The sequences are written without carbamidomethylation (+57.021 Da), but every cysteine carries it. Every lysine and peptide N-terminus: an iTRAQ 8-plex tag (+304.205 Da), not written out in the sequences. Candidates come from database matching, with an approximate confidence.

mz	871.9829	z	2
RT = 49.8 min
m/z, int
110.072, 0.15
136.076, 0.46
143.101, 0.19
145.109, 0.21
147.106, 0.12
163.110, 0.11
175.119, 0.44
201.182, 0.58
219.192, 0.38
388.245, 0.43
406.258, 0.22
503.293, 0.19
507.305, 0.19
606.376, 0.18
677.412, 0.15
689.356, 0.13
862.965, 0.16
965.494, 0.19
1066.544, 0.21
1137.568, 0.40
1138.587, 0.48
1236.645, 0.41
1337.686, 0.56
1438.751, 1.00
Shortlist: {"TTVATYLGELQSR": 0.99}
Formula: C69[13C]7H127N20[15N]O25
Calculated mass: 1741.9517 Da
Precursor error: -0.3 ppm
Protein's organism: Ctenopharyngodon idella
Neutral mass: 1741.951 Da
What each peak is: immonium Y = 136.076, y1 = 175.119, b1 = 406.258, y4 = 503.293, b2 = 507.305, b3 = 606.376, b4 = 677.412, y6 = 689.356, p-H2O(2+) = 862.965, y8 = 965.494, y9 = 1066.544, y10 = 1137.568, y11 = 1236.645, y12 = 1337.686

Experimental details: Proteins were proteolysed with trypsin. Spectra from Q Exactive.